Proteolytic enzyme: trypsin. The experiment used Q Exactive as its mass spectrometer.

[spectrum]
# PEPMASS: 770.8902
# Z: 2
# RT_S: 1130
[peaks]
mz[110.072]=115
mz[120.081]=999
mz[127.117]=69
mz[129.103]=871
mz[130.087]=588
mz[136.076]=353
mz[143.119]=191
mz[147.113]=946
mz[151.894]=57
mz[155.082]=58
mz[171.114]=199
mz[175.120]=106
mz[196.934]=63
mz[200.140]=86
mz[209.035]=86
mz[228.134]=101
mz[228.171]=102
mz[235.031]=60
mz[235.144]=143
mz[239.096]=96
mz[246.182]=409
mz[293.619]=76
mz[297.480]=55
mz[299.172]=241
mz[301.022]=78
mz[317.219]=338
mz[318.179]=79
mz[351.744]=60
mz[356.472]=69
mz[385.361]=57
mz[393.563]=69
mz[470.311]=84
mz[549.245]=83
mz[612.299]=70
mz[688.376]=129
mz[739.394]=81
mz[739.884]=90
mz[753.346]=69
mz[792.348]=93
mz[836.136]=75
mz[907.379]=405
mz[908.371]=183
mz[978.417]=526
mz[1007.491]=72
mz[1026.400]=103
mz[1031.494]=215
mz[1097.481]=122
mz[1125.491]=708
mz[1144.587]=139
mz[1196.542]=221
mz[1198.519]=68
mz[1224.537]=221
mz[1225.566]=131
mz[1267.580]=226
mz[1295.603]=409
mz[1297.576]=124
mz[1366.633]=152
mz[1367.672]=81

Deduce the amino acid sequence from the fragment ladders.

Since the precursor at m/z 770.8902 has charge 2+, its neutral mass is 1539.766 Da.

y ladder, starting at 19.018 for water plus a proton, read from the C-terminus:
y1 147.113: +128.095 = K
y2 246.182: +99.069 = V
y3 317.219: +71.037 = A
y? 1007.491: +690.272 = an unread stretch
The last y ion falls 533.28 short of MH+, which corresponds to an unread stretch

The b series goes from the N-terminus, and its starting value is a proton (1.007):
b? 792.348: +791.341 = an unread stretch
b? 907.379: +115.031 = D
b? 978.417: +71.038 = A
b? 1125.491: +147.074 = F
b? 1295.603: +170.112 = maybe A + V, or G + L/I; order not shown
Spacing between the final b ion and MH+ minus water: 227.16 = maybe K + V; order not shown

b 792.348 plus y 1007.491 differs from the neutral mass plus two protons by 258.06 = an unread stretch
b 1125.491 plus y 317.219 differs from the neutral mass plus two protons by 99.07 = V

Partial sequence: {533.28}{258.06}DAFVAVK.

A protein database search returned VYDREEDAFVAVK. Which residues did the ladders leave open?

- VYDR: calculated 533.260, observed 533.28
- EE: calculated 258.085, observed 258.06
Total: 1539.757 Da calculated, 1539.766 Da from the precursor.

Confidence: 99%
Fragment matches: F immonium = 120.081, y(1)-H2O = 129.103, y(1)-NH3 = 130.087, Y immonium = 136.076, internal VA-CO = 143.119, y(1) = 147.113, internal VA = 171.114, y(2)-H2O = 228.171, a(2) = 235.144, y(2) = 246.182, y(3) = 317.219, internal AFV = 318.179, b(6) = 792.348, b(7) = 907.379, b(8) = 978.417, y(9) = 1007.491, b(9) = 1125.491, b(10) = 1224.537, b(11) = 1295.603